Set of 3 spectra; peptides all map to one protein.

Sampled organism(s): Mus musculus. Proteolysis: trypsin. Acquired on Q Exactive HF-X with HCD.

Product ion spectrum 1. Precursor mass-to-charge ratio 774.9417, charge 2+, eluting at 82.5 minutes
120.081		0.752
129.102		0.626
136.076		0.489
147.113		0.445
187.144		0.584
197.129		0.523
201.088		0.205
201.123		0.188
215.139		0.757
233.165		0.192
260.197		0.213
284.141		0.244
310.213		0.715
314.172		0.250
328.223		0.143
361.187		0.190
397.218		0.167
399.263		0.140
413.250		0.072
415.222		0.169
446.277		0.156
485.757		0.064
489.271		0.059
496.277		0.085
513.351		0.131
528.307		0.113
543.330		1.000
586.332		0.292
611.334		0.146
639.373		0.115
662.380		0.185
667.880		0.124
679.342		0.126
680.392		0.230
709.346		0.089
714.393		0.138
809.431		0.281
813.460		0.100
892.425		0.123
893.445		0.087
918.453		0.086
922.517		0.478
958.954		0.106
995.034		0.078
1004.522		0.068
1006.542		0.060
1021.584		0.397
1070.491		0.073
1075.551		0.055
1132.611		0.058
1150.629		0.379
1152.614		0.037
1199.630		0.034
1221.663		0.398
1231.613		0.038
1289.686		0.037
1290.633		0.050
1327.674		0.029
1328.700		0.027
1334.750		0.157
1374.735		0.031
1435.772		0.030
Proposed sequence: LTLAEVLEHPWIK, probability 99%
Fragment annotation: y1-H2O 129.10, y1 147.11, a2 187.14, b2-H2O 197.13, AE internal 201.09, b2 215.14, y2 260.20, PW internal 284.14, b3-H2O 310.21, LAE internal 314.17, b3 328.22, b4 399.26, TLAE internal 415.22, y3 446.28, b5 528.31, y4 543.33, y10++ 611.33, y11++ 667.88, y5 680.39, y6 809.43, y7 922.52, y8 1021.58, y9-H2O 1132.61, y9 1150.63, y10 1221.66, b11 1289.69, y11 1334.75

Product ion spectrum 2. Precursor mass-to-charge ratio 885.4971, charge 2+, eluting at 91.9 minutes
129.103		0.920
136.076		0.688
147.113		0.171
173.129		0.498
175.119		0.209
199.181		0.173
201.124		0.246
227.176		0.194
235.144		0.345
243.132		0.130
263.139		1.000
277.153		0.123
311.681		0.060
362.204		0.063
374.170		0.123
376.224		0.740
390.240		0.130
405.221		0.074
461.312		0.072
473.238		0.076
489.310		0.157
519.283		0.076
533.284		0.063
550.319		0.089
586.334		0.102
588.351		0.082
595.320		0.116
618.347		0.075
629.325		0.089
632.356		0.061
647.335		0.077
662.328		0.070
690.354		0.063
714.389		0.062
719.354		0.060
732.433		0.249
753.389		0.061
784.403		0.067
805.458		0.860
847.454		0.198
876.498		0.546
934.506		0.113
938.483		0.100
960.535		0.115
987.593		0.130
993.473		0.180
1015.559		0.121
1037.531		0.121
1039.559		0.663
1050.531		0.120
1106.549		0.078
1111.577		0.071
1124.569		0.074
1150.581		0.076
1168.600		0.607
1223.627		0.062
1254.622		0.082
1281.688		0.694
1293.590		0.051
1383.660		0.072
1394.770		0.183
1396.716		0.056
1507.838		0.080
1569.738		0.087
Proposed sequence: VYLILEYAPLGTVYR, probability 99%
Fragment annotation: imm. Y 136.08, TV-CO internal 173.13, y1 175.12, LI-CO internal 199.18, TV internal 201.12, LI internal 227.18, a2 235.14, LE internal 243.13, b2 263.14, YL internal 277.15, b3 376.22, YLI internal 390.24, a4 461.31, b4 489.31, ILEY internal 519.28, y5 595.32, y7 805.46, y8 876.50, y9 1039.56, y10-H2O 1150.58, y10 1168.60, y11 1281.69, y12 1394.77

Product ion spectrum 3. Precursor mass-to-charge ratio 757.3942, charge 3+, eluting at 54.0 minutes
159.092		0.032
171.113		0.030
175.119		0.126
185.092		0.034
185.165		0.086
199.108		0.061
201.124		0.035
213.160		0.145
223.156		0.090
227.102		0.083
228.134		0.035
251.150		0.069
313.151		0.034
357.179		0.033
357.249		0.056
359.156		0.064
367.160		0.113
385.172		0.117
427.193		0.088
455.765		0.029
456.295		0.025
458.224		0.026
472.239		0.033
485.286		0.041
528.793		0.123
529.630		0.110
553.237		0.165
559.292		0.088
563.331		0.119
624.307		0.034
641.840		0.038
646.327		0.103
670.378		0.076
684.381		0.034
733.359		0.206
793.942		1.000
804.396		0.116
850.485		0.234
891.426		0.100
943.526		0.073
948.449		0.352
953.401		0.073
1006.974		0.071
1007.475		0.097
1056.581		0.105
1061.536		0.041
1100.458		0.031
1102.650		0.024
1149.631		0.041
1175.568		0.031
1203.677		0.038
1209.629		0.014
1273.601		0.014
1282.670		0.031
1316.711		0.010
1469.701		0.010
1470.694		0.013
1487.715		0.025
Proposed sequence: VLVTEQIPSQNLGSASSGQAQR, probability 99%
Fragment annotation: y1 175.12, a2 185.17, b2 213.16, PSQ internal 313.15, TEQ internal 359.16, PSQN internal 427.19, VTEQ internal 458.22, TEQI internal 472.24, y5 559.29, y6 646.33, b6 670.38, y7 733.36, y8 804.40, y9 891.43, y10 948.45, y11 1061.54, y12 1175.57, y15-H2O 1469.70, y15-NH3 1470.69, y15 1487.72

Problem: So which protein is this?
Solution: Aurora kinase A (Aurka, P97477).

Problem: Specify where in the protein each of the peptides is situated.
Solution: VLVTEQIPSQNLGSASSGQAQR (24-45), VYLILEYAPLGTVYR (197-211), LTLAEVLEHPWIK (363-375).

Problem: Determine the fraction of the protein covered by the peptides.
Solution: Covered: 50 of 395 residues = 13%.